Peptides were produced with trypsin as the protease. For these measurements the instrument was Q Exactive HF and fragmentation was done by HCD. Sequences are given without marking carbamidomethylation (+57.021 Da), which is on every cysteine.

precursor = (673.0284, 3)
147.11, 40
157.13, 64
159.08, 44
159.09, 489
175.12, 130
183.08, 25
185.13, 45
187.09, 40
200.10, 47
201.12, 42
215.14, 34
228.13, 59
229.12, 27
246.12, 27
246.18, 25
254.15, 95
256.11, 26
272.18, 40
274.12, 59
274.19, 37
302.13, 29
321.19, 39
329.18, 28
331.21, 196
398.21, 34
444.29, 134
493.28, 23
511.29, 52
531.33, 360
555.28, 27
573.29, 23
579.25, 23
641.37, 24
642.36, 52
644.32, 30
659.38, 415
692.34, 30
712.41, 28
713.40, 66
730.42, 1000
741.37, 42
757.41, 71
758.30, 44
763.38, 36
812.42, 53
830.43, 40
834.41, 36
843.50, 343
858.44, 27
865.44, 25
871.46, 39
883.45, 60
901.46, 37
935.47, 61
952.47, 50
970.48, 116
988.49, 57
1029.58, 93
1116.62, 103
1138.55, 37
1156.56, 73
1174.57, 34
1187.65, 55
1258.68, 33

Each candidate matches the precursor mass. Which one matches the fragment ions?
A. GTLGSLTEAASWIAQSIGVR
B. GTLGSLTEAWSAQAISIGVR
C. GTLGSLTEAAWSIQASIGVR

Select A (GTLGSLTEAASWIAQSIGVR).

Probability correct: 0.99
Ion assignments: IA-CO internal 157.13 | b2 159.08 | imm W 159.09 | y1 175.12 | IA internal 185.13 | AQ internal 200.10 | SL internal 201.12 | TL internal 215.14 | SW-CO internal 246.12 | b3-H2O 254.15 | SW-H2O internal 256.11 | SW internal 274.12 | y2 274.19 | TEA internal 302.13 | y6-H2O 2+ 321.19 | b4 329.18 | y3 331.21 | b5-H2O 398.21 | y4 444.29 | b6-H2O 511.29 | y5 531.33 | y6-H2O 641.37 | y6-NH3 642.36 | y6 659.38 | y7-H2O 712.41 | y7-NH3 713.40 | y7 730.42 | b8-H2O 741.37 | b9-H2O 812.42 | b9 830.43 | y8 843.50 | b10-H2O 883.45 | b10 901.46 | b11-H2O 970.48 | b11 988.49 | y9 1029.58 | y10 1116.62 | b12-H2O 1156.56 | b12 1174.57 | y11 1187.65 | y12 1258.68
Probable co-eluting peptide: LNYPEAVALITAAIM(ox)EGAR, charge 3, m/z 673.69; its peaks: b2 228.13 | y6 692.34 | y7 763.38 | y8 834.41 | b8 858.44 | y9 935.47